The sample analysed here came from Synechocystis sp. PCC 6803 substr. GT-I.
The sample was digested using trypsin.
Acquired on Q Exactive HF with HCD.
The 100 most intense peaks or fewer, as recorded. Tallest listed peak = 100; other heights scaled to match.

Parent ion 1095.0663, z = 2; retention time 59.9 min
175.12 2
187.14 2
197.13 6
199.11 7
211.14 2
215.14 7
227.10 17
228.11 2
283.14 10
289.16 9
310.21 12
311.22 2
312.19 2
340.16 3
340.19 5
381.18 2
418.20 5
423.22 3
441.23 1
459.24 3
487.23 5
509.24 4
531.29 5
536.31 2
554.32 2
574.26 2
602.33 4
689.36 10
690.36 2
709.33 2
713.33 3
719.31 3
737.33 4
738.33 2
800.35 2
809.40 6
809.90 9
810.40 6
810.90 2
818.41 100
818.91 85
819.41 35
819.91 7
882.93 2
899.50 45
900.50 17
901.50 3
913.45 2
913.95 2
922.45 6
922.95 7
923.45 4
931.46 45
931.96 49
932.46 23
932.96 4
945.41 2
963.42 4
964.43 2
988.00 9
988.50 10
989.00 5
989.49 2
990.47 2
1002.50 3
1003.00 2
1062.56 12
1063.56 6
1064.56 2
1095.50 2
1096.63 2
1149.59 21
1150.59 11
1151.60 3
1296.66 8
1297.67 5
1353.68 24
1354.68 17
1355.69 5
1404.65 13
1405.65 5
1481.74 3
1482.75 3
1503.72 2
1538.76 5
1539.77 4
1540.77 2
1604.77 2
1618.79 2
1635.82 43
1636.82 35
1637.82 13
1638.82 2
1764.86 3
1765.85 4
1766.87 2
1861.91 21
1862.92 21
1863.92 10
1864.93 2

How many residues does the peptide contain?
It has 21 residues.

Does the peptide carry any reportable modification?
No, none.

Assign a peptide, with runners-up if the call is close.
LTIPEPGQGFSYPISALEGGR
Probability: 0.99

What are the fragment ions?
818.41: y(16)²⁺; 818.91: y(16)²⁺ 13C; 931.96: y(18)²⁺ 13C; 931.46: y(18)²⁺; 899.50: y(9); 1635.82: y(16); 819.41: y(16)²⁺ 13C2; 1636.82: y(16) 13C; 1353.68: y(13); 932.46: y(18)²⁺ 13C2; 1861.91: y(18); 1862.92: y(18) 13C; 1149.59: y(11); 900.50: y(9) 13C; 227.10: internal PE; 1354.68: y(13) 13C; 1637.82: y(16) 13C2; 1062.56: y(10); 310.21: b(3)-H2O; 1150.59: y(11) 13C; 283.14: internal PGQ; 689.36: y(7); 988.50: y(19)²⁺ 13C; 1863.92: y(18) 13C2; 289.16: y(3); 809.90: y(16)-NH3²⁺; 988.00: y(19)²⁺; 1296.66: y(12); 215.14: b(2); 922.95: y(18)-NH3²⁺; 199.11: internal PE-CO; 819.91: y(16)²⁺ 13C3; 809.40: y(16)-H2O²⁺; 1063.56: y(10) 13C; 922.45: y(18)-H2O²⁺; 197.13: b(2)-H2O; 810.40: y(16)-NH3²⁺ 13C; 989.00: y(19)²⁺ 13C2; 1355.69: y(13) 13C2; 487.23: internal PGQGF; 1538.76: y(15); 418.20: y(4); 531.29: y(5); 1297.67: y(12) 13C; 340.19: internal IPE; 923.45: y(18)-NH3²⁺ 13C; 509.24: internal PEPGQ; 932.96: y(18)²⁺ 13C3; 602.33: y(6); 1765.85: y(17) 13C; 1539.77: y(15) 13C; 1481.74: y(14); 901.50: y(9) 13C2; 1764.86: y(17); 1482.75: y(14) 13C; 340.16: internal PGQG; 1151.60: y(11) 13C2; 381.18: internal PEPG; 690.36: y(7) 13C; 187.14: a(2); 1638.82: y(16) 13C3; 311.22: b(3)-H2O 13C; 554.32: b(5); 1618.79: y(16)-NH3; 574.26: internal PGQGFS; 1064.56: y(10) 13C2; 312.19: internal TIP; 228.11: internal PE 13C; 810.90: y(16)-NH3²⁺ 13C2; 882.93: y(17)²⁺; 211.14: internal IP; 1864.93: y(18) 13C3; 536.31: b(5)-H2O; 175.12: y(1); 1540.77: y(15) 13C2; 441.23: internal TIPE

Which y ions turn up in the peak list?
y1, y3, y4, y5, y6, y7, y9, y10, y11, y12, y13, y14, y15, y16, y17, y18 and y19.

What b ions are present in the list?
b2 and b5.